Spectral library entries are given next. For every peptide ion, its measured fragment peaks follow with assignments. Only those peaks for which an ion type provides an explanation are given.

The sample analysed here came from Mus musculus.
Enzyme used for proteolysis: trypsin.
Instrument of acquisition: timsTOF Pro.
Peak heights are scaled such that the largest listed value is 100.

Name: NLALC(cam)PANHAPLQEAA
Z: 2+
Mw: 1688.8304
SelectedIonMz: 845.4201
masses: [1529.758,1278.606,1272.638,1118.555,1100.527,1062.496,991.471,836.430,700.851,631.291,628.330,572.280,412.259,299.173,271.179,228.134]
heights: [26,30,12,100,11,9,24,9,19,23,27,20,11,23,13,15]
label: ["b14","y12","b12","y11","y11-H2O","b10","b9","y8","b13++","y12-NH3++","y6","b5","b4","b3","a3","b2"]
Confidence in the match: 99%

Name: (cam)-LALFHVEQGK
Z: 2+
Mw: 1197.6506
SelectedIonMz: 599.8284
masses: [1028.551,957.515,844.430,826.426,697.357,560.304,461.231,355.233,214.157]
heights: [63,66,100,13,68,34,31,7,13]
label: ["y9","y8","y7","y7-H2O","y6","y5","y4","b3","a2"]
Confidence in the match: 90%